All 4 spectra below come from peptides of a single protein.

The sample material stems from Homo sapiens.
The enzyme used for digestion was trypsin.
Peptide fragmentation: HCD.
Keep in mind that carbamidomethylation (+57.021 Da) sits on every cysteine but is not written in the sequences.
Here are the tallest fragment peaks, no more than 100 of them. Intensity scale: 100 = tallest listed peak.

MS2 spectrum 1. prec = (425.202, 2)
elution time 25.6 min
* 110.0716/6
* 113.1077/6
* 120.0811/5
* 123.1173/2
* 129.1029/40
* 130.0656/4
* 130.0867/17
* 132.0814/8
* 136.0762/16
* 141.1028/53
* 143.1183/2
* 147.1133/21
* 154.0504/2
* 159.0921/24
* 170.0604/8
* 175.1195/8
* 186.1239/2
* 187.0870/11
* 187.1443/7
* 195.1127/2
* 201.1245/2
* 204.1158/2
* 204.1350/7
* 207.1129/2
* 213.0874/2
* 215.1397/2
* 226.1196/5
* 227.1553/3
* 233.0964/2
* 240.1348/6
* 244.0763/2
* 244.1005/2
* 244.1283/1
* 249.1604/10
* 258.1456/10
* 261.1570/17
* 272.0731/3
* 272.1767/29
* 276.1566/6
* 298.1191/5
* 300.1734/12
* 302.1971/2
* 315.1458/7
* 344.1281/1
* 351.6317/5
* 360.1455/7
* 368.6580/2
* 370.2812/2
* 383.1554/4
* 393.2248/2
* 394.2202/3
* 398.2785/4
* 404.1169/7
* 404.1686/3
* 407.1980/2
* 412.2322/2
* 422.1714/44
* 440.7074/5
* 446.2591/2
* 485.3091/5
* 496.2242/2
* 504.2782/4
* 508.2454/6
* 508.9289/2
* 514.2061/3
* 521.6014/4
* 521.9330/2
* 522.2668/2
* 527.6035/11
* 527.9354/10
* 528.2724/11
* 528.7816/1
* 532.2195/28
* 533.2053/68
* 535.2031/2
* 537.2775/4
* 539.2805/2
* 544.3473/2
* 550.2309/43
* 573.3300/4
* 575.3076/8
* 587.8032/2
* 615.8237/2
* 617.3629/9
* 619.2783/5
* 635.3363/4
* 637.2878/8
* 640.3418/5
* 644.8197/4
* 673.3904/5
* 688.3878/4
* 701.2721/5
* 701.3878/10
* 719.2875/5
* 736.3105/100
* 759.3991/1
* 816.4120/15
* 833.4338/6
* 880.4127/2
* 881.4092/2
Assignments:
y(1)+ +K	147.11
y(2)+ +G	204.14
y(3)+ +G	261.16
y(5)+ +Q(deam)C	550.23
y(6)+ +W	736.31
y(6)++	368.66
b(2)+ +IW	300.17
y(1)-H2O+	129.10
y(1)-NH3+	130.09
y(2)-H2O+	186.12
y(3)-NH3+	244.13
y(5)-NH3+	533.21
y(6)-NH3+	719.29
y(6)-NH3++	360.15
a(2)+	272.18
imm. W	159.09
Peptide candidates:
  IWQ(deam)CGGK	0.98

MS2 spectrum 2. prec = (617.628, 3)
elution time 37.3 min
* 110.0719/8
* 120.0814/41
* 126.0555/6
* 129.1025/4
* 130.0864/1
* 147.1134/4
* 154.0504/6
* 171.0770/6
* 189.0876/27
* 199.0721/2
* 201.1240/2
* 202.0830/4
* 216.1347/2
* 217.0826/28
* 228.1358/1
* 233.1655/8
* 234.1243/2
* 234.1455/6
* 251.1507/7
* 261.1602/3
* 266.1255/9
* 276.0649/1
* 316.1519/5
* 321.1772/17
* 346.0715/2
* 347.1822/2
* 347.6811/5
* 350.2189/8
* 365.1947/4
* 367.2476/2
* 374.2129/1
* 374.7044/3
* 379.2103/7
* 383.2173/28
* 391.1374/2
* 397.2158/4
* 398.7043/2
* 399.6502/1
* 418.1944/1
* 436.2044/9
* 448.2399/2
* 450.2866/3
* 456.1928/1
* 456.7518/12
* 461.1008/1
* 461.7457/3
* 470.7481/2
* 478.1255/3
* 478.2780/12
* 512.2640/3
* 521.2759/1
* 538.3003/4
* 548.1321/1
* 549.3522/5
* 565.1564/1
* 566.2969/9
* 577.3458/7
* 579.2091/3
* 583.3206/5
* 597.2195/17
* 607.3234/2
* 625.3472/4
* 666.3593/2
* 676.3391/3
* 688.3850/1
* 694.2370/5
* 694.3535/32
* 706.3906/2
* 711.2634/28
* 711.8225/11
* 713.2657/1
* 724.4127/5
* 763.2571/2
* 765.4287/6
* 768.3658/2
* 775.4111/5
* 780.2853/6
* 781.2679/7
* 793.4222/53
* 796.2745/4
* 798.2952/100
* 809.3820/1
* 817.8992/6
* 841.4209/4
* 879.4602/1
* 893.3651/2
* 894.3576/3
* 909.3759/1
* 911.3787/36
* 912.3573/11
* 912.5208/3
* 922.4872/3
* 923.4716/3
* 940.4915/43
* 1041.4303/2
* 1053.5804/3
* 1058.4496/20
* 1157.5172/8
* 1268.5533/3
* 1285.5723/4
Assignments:
y(1)+ +K	147.11
y(2)+ +S	234.15
y(3)+ +S	321.18
y(4)+ +D	436.20
y(6)+ +N(deam)C	711.26
y(7)+ +S	798.30
y(7)++	399.65
y(8)+ +I	911.38
y(8)++	456.19
y(9)+ +F	1058.45
y(10)+ +V	1157.52
y(11)+ +Q	1285.57
y(12)++ +H	711.82
y(13)++ +L	768.37
y(14)++ +V	817.90
b(2)+ +SE	217.08
b(3)+ +V	316.15
b(5)+ +LH	566.30
b(6)+ +Q	694.35
b(6)++	347.68
b(7)+ +V	793.42
b(7)++	397.22
b(8)+ +F	940.49
b(8)++	470.75
b(9)+ +I	1053.58
y(1)-H2O+	129.10
y(1)-NH3+	130.09
y(2)-H2O+	216.13
y(4)-H2O+	418.19
y(5)-NH3+	579.21
y(6)-NH3+	694.24
y(7)-H2O+	780.29
y(7)-NH3+	781.27
y(7)-NH3++	391.14
y(8)-H2O+	893.37
y(8)-NH3+	894.36
y(9)-NH3+	1041.43
y(11)-NH3+	1268.55
y(14)-NH3++	809.38
b(2)-H2O+	199.07
b(6)-H2O+	676.34
b(7)-H2O+	775.41
b(8)-H2O+	922.49
b(8)-NH3+	923.47
b(8)-H2O++	461.75
a(2)+	189.09
a(5)+	538.30
a(6)+	666.36
a(7)+	765.43
int(IS)	201.12
int(QV)	228.14
int(FI-CO)	233.17
int(LH)	251.15
int(FI)	261.16
int(HQ)	266.13
int(N(deam)C)	276.06
int(VLH)	350.22
int(HQV)	365.19
int(LHQ)	379.21
int(SN(deam)CD)	478.13
int(VLHQ)	478.28
int(HQVF)	512.26
imm. H	110.07
imm. F	120.08
Peptide candidates:
  SEVLHQVFISN(deam)CDSSK	0.99

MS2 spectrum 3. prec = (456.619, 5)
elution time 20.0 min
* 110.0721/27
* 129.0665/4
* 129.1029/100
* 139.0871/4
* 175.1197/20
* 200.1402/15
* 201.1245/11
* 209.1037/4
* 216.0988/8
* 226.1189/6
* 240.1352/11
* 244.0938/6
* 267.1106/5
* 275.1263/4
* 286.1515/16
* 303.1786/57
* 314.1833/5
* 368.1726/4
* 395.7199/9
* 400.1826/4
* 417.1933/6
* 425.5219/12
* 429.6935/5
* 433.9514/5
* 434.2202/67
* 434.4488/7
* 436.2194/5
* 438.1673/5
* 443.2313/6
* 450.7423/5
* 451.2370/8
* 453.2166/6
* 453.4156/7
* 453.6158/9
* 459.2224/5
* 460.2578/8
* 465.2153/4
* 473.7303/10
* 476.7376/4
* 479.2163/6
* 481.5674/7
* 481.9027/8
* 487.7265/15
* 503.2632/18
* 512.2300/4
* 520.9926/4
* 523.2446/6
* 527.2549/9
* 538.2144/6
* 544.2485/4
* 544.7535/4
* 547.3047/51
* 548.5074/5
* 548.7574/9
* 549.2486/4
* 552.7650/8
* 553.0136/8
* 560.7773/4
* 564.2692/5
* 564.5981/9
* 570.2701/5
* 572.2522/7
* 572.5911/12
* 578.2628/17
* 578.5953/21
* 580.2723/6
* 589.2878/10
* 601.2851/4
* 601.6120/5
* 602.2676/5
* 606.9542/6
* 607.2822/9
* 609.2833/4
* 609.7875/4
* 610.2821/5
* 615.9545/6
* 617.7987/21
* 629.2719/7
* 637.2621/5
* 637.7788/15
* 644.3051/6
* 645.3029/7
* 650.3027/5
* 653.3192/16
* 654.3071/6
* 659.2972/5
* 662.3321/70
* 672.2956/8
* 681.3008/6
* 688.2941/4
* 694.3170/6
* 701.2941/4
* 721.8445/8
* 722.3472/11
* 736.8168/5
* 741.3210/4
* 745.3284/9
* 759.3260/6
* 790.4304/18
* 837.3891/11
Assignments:
y(1)+ +R	175.12
y(2)+ +Q	303.18
y(3)+ +M	434.22
y(4)+ +I	547.30
y(5)+ +D	662.33
y(6)+ +K	790.43
y(6)++	395.72
y(8)++ +SQ	503.26
y(9)++ +D	560.78
y(10)++ +G	589.29
y(11)++ +G	617.80
y(12)++ +A	653.32
y(13)++ +H	721.84
y(13)+++	481.57
y(14)+++ +H	527.25
y(15)+++ +E	570.27
b(2)+ +AK	200.14
b(3)+ +N	314.18
b(4)+ +E	443.23
b(7)+ +QEH	837.39
b(8)++ +H	487.73
b(9)++ +A	523.24
b(10)+++ +G	368.17
b(11)++ +G	580.27
b(12)++ +D	637.78
b(12)+++	425.52
b(13)++ +S	681.30
b(14)++ +Q	745.33
b(16)+++ +KD	578.26
b(17)+++ +I	615.95
y(2)-NH3+	286.15
y(3)-NH3+	417.19
y(5)-NH3+	645.30
y(7)-H2O++	450.74
y(7)-NH3++	451.24
y(11)-NH3++	609.28
y(12)-H2O++	644.31
b(8)-NH3++	479.22
b(12)-NH3++	629.27
b(13)-H2O++	672.30
b(14)-NH3++	736.82
p-NH3^5	453.22
int(AG)	129.07
int(HA)	209.10
int(SQ)	216.10
int(NE)	244.09
int(EH)	267.11
int(HH)	275.13
int(DSQK)	459.22
imm. H	110.07
p-NH3^5 isotope	453.42
p-NH3^5 2nd isotope	453.62
y(13)+++ isotope	481.90
b(16)+++ isotope	578.60
y(11)-NH3++ isotope	609.79
y(13)++ isotope	722.35
Peptide candidates:
  AKNEQEHHAGGDSQKDIMQR	0.99

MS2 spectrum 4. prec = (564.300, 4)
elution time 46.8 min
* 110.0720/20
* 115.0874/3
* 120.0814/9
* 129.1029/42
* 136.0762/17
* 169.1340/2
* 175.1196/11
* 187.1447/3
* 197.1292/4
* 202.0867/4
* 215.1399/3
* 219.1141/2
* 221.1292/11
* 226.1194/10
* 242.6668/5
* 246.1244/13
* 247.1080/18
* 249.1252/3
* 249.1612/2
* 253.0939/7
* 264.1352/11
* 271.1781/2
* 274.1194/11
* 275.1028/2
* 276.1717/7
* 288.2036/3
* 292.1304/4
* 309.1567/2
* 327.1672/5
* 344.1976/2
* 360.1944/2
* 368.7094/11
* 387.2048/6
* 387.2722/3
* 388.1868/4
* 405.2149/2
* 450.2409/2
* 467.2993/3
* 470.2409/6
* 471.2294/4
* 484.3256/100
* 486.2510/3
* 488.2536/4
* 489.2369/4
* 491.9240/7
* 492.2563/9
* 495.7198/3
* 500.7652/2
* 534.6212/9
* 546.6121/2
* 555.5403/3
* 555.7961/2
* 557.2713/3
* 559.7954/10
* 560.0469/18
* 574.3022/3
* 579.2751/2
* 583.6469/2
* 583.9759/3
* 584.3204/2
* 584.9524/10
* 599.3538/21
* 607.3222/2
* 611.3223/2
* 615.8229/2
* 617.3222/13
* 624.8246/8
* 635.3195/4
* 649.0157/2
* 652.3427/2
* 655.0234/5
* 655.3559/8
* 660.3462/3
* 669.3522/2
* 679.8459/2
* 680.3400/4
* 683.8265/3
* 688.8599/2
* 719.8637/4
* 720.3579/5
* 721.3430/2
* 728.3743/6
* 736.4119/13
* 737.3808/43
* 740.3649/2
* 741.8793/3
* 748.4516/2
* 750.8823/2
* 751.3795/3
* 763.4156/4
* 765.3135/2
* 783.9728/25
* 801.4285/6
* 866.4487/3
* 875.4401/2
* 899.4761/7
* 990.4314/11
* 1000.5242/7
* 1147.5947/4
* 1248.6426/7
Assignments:
y(1)+ +R	175.12
y(2)+ +L	288.20
y(3)+ +V	387.27
y(4)+ +P	484.33
y(4)++	242.67
y(5)+ +D	599.35
y(6)+ +H	736.41
y(6)++	368.71
y(7)+ +Y	899.48
y(7)++	450.24
y(8)+ +T	1000.52
y(8)++	500.77
y(9)+ +F	1147.59
y(9)++	574.30
y(10)+ +T	1248.64
y(10)++	624.82
y(11)++ +Q	688.86
y(12)++ +P	737.38
y(12)+++	491.92
y(13)++ +K	801.43
y(13)+++	534.62
y(14)+++ +F	583.65
y(15)+++ +T	617.32
y(16)+++ +L	655.02
b(2)+ +QY	292.13
b(3)+ +L	405.21
y(2)-NH3+	271.18
y(4)-NH3+	467.30
y(6)-NH3++	360.19
y(8)-NH3++	492.26
y(10)-H2O++	615.82
y(11)-H2O++	679.85
y(11)-NH3++	680.34
y(12)-H2O++	728.37
y(14)-NH3++	866.45
b(2)-H2O+	274.12
b(2)-NH3+	275.10
b(3)-H2O+	387.20
b(3)-NH3+	388.19
b(4)-H2O+	488.25
b(4)-NH3+	489.24
b(5)-H2O+	635.32
b(6)-H2O+	763.42
b(11)-H2O++	669.35
b(12)-H2O++	750.88
b(12)-NH3++	751.38
a(2)+	264.14
p-H2O++++	559.80
p-NH3++++	560.05
int(PV-CO)	169.13
int(LT-CO)	187.14
int(PV)	197.13
int(LT)	215.14
int(TF-CO)	221.13
int(PQ)	226.12
int(TF)	249.13
int(HD)	253.09
int(FK)	276.17
int(PQT-H2O)	309.16
int(PQT)	327.17
imm. H	110.07
imm. F	120.08
imm. Y	136.08
y(14)+++ isotope	583.98
y(16)+++ isotope	655.36
Peptide candidates:
  QYLTFKPQTFTYHDPVLR	0.99

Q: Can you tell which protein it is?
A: N-acetylgalactosaminyltransferase 7 (GALNT7, Q86SF2).

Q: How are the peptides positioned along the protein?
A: AKNEQEHHAGGDSQKDIMQR (91-110), QYLTFKPQTFTYHDPVLR (111-128), IWQCGGK (423-429), SEVLHQVFISNCDSSK (629-644).

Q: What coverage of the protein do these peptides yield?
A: 9%, that is 61 of 657 residues.